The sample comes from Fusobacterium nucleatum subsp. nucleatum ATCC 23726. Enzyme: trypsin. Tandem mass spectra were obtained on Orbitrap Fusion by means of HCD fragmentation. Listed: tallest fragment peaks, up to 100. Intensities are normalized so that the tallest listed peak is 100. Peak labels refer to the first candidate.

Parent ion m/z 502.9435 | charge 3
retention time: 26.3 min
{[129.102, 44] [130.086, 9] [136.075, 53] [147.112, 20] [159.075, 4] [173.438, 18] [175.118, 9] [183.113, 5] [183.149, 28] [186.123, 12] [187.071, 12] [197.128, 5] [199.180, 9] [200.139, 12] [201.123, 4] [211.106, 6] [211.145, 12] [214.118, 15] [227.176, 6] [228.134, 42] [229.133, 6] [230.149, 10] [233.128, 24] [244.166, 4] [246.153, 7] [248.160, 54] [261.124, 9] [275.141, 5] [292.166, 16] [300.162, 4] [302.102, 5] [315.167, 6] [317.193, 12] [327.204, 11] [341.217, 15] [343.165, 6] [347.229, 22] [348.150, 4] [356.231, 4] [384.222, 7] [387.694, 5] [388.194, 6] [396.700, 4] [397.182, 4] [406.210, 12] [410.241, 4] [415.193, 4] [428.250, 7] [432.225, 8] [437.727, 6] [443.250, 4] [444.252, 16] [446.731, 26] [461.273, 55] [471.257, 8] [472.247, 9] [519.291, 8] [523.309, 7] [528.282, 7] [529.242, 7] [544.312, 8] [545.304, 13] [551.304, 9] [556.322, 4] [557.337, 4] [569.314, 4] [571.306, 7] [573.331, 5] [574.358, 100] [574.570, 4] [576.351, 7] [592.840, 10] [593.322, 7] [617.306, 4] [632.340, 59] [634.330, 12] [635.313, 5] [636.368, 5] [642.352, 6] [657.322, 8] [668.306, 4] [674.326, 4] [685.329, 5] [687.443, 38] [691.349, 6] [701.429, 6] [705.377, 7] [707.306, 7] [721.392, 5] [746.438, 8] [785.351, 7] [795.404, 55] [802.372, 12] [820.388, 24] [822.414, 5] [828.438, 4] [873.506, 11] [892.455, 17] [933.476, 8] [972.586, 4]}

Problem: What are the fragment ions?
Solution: 574.358 -> y5, 461.273 -> y4, 248.160 -> y2, 136.075 -> imm. Y, 129.102 -> y1-H2O, 228.134 -> internal-NL, 687.443 -> y6, 820.388 -> b7, 347.229 -> y3, 147.112 -> y1, 292.166 -> b2, 444.252 -> y4-NH3, 341.217 -> internal-ILN, 214.118 -> internal-NV, 634.330 -> b5, 187.071 -> internal-GE, 200.139 -> internal-NL-CO, 186.123 -> internal-NV-CO, 802.372 -> b7-H2O, 406.210 -> b3, 873.506 -> y8, 327.204 -> internal-LNV, 230.149 -> y2-H2O, 551.304 -> y10++, 199.180 -> internal-IL-CO, 130.086 -> y1-NH3, 471.257 -> internal-KNLD, 519.291 -> b4, 933.476 -> b8, 428.250 -> y8-H2O++, 227.176 -> internal-IL, 315.167 -> internal-NVT, 388.194 -> b3-H2O, 691.349 -> b6, 183.113 -> internal-VT-H2O, 275.141 -> b2-NH3, 201.123 -> internal-VT, 159.075 -> internal-GE-CO, 674.326 -> b6-NH3, 557.337 -> y5-NH3, 356.231 -> internal-KNL

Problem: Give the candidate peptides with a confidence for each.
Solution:
#1 YKNLDGEILNVTK (almost certain, 99%)

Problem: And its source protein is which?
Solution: phosphoserine phosphatase (HMPREF0397_1812, D5RF54), residues 88 to 100.

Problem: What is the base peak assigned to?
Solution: m/z 574.358 is identified as y5, representing the last 5 residues (LNVTK), charge 1+.

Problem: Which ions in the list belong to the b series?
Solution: b2, b3, b4, b5, b6, b7 and b8.

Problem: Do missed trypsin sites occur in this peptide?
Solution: 1: after K2.